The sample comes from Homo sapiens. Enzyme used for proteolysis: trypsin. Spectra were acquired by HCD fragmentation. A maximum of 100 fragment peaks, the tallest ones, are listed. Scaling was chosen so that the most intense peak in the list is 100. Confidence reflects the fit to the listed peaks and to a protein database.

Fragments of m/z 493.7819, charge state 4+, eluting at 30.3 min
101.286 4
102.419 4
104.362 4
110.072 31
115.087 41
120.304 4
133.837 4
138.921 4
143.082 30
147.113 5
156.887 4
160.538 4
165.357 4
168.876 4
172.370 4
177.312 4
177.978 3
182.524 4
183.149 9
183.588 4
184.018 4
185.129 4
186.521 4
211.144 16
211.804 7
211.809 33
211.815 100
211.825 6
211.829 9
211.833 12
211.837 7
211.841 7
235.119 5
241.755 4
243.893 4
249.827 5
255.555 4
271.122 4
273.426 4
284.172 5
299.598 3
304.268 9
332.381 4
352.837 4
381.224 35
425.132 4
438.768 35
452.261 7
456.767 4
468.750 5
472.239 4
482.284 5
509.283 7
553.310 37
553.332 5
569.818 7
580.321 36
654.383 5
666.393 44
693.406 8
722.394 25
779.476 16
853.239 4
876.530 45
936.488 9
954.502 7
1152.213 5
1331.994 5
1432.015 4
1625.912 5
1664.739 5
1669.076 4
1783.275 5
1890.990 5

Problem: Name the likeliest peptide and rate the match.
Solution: AAPRAPSALSSSPLLTAPHK - 0.99

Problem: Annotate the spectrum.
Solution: 110.072 is immonium H | 115.087 is a2 | 143.082 is b2 | 147.113 is y1 | 183.149 is int(PL-CO) | 185.129 is int(AL) | 211.144 is int(PL) | 235.119 is int(PH) | 284.172 is y2 | 381.224 is y3 | 438.768 is y8 2+ | 452.261 is y4 | 482.284 is y9 2+ | 509.283 is int(PRAPS) | 553.310 is y5 | 580.321 is int(PRAPSA) | 666.393 is y6 | 722.394 is b8 | 779.476 is y7 | 876.530 is y8

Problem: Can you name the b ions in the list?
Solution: b2 and b8.

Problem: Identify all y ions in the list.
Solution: y1, y2, y3, y4, y5, y6, y7, y8 and y9.

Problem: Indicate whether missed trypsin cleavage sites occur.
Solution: missed=1; after R4.

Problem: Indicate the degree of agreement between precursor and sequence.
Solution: Since the calculated m/z is 493.7798, the error works out to +4.2 ppm.